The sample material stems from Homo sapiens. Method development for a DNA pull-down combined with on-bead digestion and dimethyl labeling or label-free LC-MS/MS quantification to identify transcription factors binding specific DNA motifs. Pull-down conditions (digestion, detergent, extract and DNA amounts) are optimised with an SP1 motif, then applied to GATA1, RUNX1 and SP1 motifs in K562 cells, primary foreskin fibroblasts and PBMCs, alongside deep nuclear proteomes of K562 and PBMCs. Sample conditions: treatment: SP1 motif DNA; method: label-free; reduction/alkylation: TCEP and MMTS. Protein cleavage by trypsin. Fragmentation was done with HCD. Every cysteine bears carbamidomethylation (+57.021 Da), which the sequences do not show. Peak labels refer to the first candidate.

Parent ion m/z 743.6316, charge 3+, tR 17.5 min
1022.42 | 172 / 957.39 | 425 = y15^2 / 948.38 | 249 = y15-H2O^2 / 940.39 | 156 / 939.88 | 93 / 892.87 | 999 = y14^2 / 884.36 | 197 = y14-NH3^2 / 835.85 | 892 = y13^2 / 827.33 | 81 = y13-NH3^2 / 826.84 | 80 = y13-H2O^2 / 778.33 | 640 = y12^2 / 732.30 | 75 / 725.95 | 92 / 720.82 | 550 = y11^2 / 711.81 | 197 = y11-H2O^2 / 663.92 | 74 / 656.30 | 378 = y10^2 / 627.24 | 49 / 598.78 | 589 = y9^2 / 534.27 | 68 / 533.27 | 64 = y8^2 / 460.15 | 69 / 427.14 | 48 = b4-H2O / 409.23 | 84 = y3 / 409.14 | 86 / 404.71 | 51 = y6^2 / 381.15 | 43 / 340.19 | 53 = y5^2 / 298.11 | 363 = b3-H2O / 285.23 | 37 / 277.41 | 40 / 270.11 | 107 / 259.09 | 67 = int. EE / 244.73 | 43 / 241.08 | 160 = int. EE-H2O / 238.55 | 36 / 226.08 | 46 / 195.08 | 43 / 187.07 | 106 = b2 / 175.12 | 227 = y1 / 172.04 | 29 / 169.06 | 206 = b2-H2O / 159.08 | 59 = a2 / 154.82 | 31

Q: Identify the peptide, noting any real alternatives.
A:
- EGEENDDEDMQEERNPHR	firm

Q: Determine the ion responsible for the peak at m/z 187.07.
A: What appears at m/z 187.07 is b2, namely the first 2 residues (EG), charge 1+.

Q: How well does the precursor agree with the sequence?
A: Using the theoretical m/z of 743.6297, one obtains an error of +2.6 ppm.

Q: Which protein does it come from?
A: DNA-directed RNA polymerase I subunit RPA1 (POLR1A, O95602), residues 1436 to 1453.

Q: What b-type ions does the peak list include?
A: b2.